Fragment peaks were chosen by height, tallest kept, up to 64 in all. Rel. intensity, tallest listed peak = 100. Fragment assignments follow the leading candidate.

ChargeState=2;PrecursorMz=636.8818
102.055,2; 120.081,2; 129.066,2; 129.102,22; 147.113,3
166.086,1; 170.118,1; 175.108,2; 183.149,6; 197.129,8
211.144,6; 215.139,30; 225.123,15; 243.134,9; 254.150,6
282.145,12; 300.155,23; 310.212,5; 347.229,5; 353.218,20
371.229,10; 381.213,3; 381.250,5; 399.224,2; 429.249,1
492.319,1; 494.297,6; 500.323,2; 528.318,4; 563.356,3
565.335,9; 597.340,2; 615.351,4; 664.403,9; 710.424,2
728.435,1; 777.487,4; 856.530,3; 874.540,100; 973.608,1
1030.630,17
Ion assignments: a(1) at 102.055 | immonium F at 120.081 | y(1)-H2O at 129.102 | y(1) at 147.113 | internal PL-CO at 183.149 | internal VP at 197.129 | internal PL at 211.144 | a(2) at 215.139 | b(2)-H2O at 225.123 | b(2) at 243.134 | internal GVP at 254.150 | b(3)-H2O at 282.145 | b(3) at 300.155 | internal VPL at 310.212 | y(3) at 347.229 | a(4) at 371.229 | b(4)-H2O at 381.213 | internal PLVA at 381.250 | b(4) at 399.224 | y(4) at 494.297 | internal PLVAF at 528.318 | y(11)-H2O^2 at 563.356 | y(5) at 565.335 | internal PLVAFS at 615.351 | y(6) at 664.403 | y(7) at 777.487 | y(8)-H2O at 856.530 | y(8) at 874.540 | y(9) at 973.608 | y(10) at 1030.630
Call: EIGVPLVAFSLK
How sure: confident
Also possible: none
Precursor error: +0.1 ppm
Matched intensity: 90%
Measured neutral mass: 1271.749 Da
Stretches of unproven order: E1-I2, S10-L11

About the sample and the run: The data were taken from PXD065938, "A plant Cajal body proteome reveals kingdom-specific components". Organism: Nicotiana benthamiana. Recorded for this sample: material: leaf; extract: streptavidin-enriched biotinylated proteins; treatment: biotin labelling; method: Q Exactive HF, top7; pooled peak list. Proteolytic enzyme: trypsin. The peak lists were processed by MaxQuant, which moves fragments of known charge to their 1+ m/z.